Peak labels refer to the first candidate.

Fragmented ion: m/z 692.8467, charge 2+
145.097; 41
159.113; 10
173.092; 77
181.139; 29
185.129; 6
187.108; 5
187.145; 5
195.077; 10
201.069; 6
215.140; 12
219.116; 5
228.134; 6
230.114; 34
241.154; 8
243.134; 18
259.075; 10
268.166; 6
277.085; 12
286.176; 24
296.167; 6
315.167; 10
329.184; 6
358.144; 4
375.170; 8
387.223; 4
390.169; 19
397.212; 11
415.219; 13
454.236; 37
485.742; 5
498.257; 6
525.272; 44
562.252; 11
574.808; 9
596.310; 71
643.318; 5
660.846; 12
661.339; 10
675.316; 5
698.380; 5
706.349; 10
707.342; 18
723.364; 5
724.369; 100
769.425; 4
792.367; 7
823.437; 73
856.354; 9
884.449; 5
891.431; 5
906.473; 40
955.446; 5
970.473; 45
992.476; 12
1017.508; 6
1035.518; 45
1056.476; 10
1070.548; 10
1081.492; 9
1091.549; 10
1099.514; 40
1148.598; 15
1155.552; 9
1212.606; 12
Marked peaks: 724.37 y7; 173.09 b2; 823.44 y8; 596.31 y6; 1035.52 y10-CH4SO; 970.47 y9; 525.27 y5; 145.10 a2; 1099.51 y10; 906.47 y9-CH4SO; 454.24 y4; 230.11 internal AGT; 181.14 y1; 286.18 b3; 390.17 internal LEM[Oxidation]; 243.13 internal LE; 707.34 y7-NH3; 1148.60 y11-CH4SO; 415.22 b4; 660.85 precursor-CH4SO++; 1212.61 y11; 215.14 internal LE-CO; 277.09 internal EM[Oxidation]; 562.25 b5; 397.21 y3; 259.08 internal EM[Oxidation]-H2O; 375.17 internal M[Oxidation]VQ; 268.17 b3-H2O; 296.17 y2; 228.13 internal VQ; 185.13 internal AL; 498.26 b5-CH4SO; 485.74 y9++; 643.32 b6-H2O; 387.22 a4
Assignment: TALEM[Oxidation]VQAAGTDR[Label:13C(6)], confident
Modifications: oxidation on M5 and a heavy SILAC label on R13 | Molecular formula: C49[13C]6H95N17O22S | Calculated monoisotopic mass: 1383.6760 Da | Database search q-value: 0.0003 | Order not fixed by the main ion series: T1-A2

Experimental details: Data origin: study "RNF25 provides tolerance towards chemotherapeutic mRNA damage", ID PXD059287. The sample material stems from Homo sapiens. SILAC HAP1 lysates (RIPA, 500 mM NaCl, sonication) pooled 1:1:1, acetone precipitated, trypsin digested; diGly antibody or TiO2 enrichment, SCX fractionation, StageTips; nanoLC C18 55 cm, DDA top15 HCD on Orbitrap. Sample conditions: strain: HAP1; material: cells; dose: 5 µM; time: 4 hours; extract: diGly (ubiquitin remnant) peptide enrichment. The peptides result from digestion with trypsin. Run on Q Exactive Plus, fragmented with HCD.